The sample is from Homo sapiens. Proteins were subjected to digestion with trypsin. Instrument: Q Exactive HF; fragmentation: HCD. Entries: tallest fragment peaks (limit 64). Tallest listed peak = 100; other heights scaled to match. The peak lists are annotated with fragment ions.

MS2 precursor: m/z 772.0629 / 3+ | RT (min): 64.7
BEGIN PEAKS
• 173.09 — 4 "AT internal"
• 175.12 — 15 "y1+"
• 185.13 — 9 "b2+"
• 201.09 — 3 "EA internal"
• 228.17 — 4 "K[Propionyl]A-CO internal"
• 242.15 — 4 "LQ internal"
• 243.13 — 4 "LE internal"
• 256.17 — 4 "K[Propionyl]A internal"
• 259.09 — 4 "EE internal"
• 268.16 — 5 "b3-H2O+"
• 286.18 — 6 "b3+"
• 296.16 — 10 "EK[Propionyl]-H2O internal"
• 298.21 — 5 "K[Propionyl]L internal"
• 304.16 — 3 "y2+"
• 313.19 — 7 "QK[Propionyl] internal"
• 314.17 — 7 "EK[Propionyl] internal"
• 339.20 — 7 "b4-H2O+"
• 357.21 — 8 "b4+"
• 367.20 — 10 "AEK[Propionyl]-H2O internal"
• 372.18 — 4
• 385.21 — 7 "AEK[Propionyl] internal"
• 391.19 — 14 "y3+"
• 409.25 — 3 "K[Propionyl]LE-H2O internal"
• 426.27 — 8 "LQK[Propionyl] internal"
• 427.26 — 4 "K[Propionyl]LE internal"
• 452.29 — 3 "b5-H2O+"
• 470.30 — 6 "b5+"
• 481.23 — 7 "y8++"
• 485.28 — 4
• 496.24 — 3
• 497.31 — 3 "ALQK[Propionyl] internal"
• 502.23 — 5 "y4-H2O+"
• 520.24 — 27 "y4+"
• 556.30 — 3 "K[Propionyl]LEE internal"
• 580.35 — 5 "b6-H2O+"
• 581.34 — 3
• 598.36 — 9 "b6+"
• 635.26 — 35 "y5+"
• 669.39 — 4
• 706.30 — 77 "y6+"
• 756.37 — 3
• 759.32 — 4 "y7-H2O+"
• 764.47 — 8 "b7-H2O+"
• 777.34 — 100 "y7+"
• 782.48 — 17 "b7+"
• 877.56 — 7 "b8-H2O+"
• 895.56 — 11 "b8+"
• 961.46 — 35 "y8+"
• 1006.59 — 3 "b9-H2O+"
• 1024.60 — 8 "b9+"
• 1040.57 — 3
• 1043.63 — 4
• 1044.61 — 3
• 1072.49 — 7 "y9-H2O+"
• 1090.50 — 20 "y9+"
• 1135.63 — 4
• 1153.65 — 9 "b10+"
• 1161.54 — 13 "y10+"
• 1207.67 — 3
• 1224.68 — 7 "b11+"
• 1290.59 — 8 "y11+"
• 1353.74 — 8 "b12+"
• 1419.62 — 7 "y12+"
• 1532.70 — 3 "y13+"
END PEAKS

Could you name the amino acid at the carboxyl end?
R, that is, arginine.

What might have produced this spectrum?
LATALQK[Propionyl]LEEAEK[Propionyl]AADESER
Certainty: 90%

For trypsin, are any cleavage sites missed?
No missed cleavages.

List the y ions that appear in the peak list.
y1, y2, y3, y4, y5, y6, y7, y8, y9, y10, y11, y12 and y13.

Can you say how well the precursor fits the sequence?
We calculate m/z 772.0639, so the error is -1.3 ppm.